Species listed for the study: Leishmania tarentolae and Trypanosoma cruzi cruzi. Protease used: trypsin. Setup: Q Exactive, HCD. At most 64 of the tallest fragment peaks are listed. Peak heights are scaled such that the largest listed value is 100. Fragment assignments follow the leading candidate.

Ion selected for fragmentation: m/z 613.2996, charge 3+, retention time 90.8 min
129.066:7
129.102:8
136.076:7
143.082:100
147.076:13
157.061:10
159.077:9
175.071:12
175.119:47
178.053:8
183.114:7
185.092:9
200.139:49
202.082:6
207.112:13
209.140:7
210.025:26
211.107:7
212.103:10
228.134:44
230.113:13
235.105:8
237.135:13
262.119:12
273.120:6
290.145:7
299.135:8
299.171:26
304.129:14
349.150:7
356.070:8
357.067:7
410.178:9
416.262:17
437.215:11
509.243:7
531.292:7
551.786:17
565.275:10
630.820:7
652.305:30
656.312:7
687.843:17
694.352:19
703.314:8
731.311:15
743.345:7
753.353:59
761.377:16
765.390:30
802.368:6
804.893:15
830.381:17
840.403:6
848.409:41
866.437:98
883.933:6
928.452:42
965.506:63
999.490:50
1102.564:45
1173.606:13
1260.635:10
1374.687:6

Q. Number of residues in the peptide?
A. 17 residues in total.

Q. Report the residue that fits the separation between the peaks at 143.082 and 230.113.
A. The peaks are 87.031 apart, matching serine (S) with residue mass 87.032.

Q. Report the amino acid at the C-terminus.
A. R, arginine.

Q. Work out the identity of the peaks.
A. {"175.119": "y1", "290.145": "y2", "437.215": "y3", "565.275": "y4", "652.305": "y5", "753.353": "y6", "866.437": "y7", "965.506": "y8", "1102.564": "y9", "551.786": "y9++", "1173.606": "y10", "1260.635": "y11", "630.820": "y11++", "1374.687": "y12", "687.843": "y12++", "761.377": "y13++", "804.893": "y14++", "848.409": "y15++", "883.933": "y16++", "143.082": "b2", "230.113": "b3", "273.120": "y2-NH3", "212.103": "b3-H2O", "299.135": "b4-H2O", "147.076": "int(SS-CO)", "157.061": "int(SS-H2O)", "159.077": "int(AS)", "175.071": "int(SS)", "202.082": "int(NS)", "209.140": "int(HV-CO)", "237.135": "int(HV)", "262.119": "int(FN)", "349.150": "int(SFN)", "410.178": "int(NSAH)"}

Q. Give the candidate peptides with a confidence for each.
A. AASSFNSAHVLTSQFDR - very high

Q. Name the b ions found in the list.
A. b2 and b3.

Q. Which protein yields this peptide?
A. Uncharacterized protein (LtaPh_1310700, A0A640KGW1, Leishmania tarentolae), residues 526 to 542.